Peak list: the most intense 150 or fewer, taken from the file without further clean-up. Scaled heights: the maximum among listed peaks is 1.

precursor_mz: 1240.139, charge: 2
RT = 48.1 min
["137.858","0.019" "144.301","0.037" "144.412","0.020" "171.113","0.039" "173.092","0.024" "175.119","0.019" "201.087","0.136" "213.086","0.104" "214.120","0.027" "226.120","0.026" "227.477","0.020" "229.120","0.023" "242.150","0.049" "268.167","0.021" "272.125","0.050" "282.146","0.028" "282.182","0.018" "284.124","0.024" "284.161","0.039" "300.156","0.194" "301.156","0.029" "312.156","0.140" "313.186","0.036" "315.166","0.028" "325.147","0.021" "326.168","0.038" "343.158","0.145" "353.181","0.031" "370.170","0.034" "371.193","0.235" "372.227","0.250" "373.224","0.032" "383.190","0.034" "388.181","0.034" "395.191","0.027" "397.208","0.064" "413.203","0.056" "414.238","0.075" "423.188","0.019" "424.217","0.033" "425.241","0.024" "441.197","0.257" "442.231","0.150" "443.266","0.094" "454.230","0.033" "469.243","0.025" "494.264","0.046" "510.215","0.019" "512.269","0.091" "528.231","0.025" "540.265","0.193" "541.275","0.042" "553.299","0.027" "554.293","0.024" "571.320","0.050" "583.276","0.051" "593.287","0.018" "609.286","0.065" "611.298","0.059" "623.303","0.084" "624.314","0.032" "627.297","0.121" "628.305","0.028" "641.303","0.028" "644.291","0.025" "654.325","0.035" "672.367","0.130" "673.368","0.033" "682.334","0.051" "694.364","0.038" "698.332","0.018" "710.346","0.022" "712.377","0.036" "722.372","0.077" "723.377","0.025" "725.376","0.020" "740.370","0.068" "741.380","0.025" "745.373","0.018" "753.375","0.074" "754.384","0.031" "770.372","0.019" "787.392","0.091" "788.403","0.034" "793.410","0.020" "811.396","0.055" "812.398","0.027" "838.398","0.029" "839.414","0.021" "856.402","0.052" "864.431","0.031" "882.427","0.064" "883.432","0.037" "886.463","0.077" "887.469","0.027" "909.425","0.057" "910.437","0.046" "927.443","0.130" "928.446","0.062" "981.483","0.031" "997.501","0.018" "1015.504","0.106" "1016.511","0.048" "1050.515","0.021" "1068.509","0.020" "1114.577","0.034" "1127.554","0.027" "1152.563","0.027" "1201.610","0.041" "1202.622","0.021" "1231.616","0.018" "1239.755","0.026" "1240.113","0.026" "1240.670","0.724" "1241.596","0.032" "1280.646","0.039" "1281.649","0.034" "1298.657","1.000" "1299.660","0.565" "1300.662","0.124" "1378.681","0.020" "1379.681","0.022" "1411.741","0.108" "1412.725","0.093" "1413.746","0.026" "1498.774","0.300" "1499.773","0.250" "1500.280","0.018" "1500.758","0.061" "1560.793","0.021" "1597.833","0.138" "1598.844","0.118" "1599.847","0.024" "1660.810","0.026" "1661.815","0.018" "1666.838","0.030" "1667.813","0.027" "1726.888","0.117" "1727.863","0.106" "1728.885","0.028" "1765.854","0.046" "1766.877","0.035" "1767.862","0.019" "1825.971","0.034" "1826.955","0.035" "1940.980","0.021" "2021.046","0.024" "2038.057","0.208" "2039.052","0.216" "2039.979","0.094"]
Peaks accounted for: y4 (372.227); y5 +A (443.266); y6 +Q (571.320); y7 +T (672.367); y8 +D (787.392); y9 +V (886.463); y10 +E (1015.504); y11 +V (1114.577); y12 +S (1201.610); y13 +P (1298.657); y14 +L (1411.741); y15 +S (1498.774); y16 +V (1597.833); y17 +E (1726.888); y18 +V (1825.971); y19 +D (1940.980); y20 +P (2038.057); b2 +AE (201.087); b3 +V (300.156); b4 +A (371.193); b5 +A (442.231); b8 +PDV (753.375); b9 +E (882.427); b10 +V (981.483); b11 +S (1068.509); y6-NH3 (554.293); y8-NH3 (770.372); y10-H2O (997.501); y13-H2O (1280.646); b3-H2O (282.146); b4-H2O (353.181); b5-H2O (424.217); b11-H2O (1050.515); a2 (173.092); a5 (414.238); precursor-NH3 2+ (1231.616); int. VA (171.113); int. PD (213.086); int. APG (226.120); int. EV (229.120); int. VAA (242.150); int. APD (284.124); int. PSV (284.161); int. PDV (312.156); int. APDV (383.190); int. PSVE (413.203); int. PDVE (441.197); int. PSVEV (512.269); int. PDVEV (540.265); int. PDVEVS (627.297); b3 isotope (301.156); int. PDVEVS isotope (628.305); y7 isotope (673.368); b8 isotope (754.384); b9 isotope (883.432); y9 isotope (887.469); y10 isotope (1016.511); y12 isotope (1202.622); y13-H2O isotope (1281.649); y13 isotope (1299.660); y13 2nd isotope (1300.662); y15 isotope (1499.773); y16 isotope (1598.844); y16 2nd isotope (1599.847); y20 isotope (2039.052)
Candidate peptides:
  AEVAAPDVEVSLPSVEVDTQAPGAK	very strong
Monoisotopic mass: 2478.2490 Da | Precursor neutral mass: 2478.263 Da | Stretches of unproven order: A1-E2, P22-K25

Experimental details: Organism: Bos taurus. Conditions of this sample: strain: Holstein; material: rumen epithelium. Protein cleavage by trypsin. MS instrument: Q Exactive HF | fragmentation: HCD.